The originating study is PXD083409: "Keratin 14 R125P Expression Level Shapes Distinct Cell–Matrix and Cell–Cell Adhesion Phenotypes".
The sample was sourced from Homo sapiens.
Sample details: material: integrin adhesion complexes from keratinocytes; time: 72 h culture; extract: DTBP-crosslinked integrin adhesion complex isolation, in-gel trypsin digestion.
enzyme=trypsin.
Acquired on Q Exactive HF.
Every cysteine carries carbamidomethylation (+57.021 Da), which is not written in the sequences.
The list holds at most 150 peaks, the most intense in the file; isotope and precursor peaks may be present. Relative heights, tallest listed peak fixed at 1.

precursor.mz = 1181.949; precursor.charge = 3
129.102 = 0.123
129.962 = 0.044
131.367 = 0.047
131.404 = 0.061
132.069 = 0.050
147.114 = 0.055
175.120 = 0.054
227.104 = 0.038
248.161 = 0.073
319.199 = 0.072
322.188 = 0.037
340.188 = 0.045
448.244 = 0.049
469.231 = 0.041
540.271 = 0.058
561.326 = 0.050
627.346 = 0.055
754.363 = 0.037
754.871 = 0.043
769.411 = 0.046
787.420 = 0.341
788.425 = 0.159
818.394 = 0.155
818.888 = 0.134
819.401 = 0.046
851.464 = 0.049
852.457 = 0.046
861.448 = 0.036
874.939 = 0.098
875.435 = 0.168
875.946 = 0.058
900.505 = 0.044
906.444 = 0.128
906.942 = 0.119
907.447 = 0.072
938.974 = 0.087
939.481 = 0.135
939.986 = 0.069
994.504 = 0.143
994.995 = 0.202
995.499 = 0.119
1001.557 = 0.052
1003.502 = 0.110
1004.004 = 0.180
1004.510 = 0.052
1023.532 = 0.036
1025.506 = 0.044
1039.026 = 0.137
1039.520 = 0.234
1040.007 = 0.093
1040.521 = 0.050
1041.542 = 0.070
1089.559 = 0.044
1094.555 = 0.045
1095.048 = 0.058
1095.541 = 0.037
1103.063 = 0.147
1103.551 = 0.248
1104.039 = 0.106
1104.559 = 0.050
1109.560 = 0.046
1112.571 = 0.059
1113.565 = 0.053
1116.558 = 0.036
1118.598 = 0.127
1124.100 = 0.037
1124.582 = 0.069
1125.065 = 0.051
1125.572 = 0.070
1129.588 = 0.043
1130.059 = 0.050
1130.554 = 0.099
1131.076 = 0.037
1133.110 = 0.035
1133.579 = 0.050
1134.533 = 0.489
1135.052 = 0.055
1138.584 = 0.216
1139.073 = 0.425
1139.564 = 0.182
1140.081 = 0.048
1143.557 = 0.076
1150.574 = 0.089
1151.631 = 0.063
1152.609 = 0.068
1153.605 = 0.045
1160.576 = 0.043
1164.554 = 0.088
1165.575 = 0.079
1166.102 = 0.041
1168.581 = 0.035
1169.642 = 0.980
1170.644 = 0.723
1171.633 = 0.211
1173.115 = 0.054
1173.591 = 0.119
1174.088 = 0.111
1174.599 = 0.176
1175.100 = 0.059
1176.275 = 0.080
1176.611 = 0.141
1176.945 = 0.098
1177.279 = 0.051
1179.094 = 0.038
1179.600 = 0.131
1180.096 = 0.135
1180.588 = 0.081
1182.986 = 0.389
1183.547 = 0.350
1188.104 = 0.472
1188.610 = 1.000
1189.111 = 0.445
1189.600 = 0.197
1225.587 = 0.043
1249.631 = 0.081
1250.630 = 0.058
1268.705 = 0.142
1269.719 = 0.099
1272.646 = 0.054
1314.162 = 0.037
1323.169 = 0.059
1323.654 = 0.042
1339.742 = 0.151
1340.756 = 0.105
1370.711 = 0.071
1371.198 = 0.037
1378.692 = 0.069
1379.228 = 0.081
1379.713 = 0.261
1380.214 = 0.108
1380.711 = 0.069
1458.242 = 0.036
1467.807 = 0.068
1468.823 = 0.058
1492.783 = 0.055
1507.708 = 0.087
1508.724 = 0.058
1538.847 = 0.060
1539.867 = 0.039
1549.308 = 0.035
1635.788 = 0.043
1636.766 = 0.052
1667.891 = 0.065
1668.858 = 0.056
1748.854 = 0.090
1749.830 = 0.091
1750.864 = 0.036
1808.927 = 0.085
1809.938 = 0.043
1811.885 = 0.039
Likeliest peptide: GTQGAEEVLRAHEEQLKEAQAVPATLPELEATK
Probability correct: 0.99
Molecular formula: C152H251N43O54 | Share of listed intensity explained: 59% | Backbone bonds with an ion: 21 of 32 | Observed mass: 3542.825 Da
Marked peaks: y1-H2O 129.102; y1 147.114; PE internal 227.104; y2 248.161; y3 319.199; LPE internal 340.188; y4 448.244; PELE internal 469.231; PELEA internal 540.271; y5 561.326; b14++ 754.363; y7-H2O 769.411; y7 787.420; y7 isotope 788.425; b15++ 818.394; b15++ isotope 818.888; b16++ 874.939; b16++ isotope 875.435; y8 900.505; b17++ 938.974; b17++ isotope 939.481; b17++ 2nd isotope 939.986; b18-H2O++ 994.504; b18-NH3++ 994.995; b18-NH3++ isotope 995.499; y9 1001.557; b18++ 1003.502; b18++ isotope 1004.004; b18++ 2nd isotope 1004.510; b10-H2O 1023.532; b19++ 1039.026; b19++ isotope 1039.520; b10 1041.542; b11-H2O 1094.555; b20++ 1103.063; b11 1112.571; b11 isotope 1113.565; b21-NH3++ 1130.059; b21-NH3++ isotope 1130.554; b21++ 1138.584; y11-H2O 1151.631; y11-NH3 1152.609; y11-NH3 isotope 1153.605; y11 1169.642; y11 isotope 1170.644; prec-NH3+++ 1176.275; prec-NH3+++ isotope 1176.611; prec-NH3+++ 2nd isotope 1176.945; prec-NH3+++ 3rd isotope 1177.279; b22-H2O++ 1179.094; b22-NH3++ 1179.600; b22-NH3++ isotope 1180.096; b22-NH3++ 2nd isotope 1180.588; b22++ 1188.104; b22++ isotope 1188.610; b22++ 2nd isotope 1189.111; b12 1249.631; b12 isotope 1250.630; y12 1268.705; y12 isotope 1269.719; b25-NH3++ 1314.162; y13 1339.742; y13 isotope 1340.756; b26-NH3++ 1370.711; b13 1378.692; b26++ 1379.228; y14 1467.807; y14 isotope 1468.823; b14 1507.708; y15 1538.847; b15 1635.788; y16 1667.891; b16 1748.854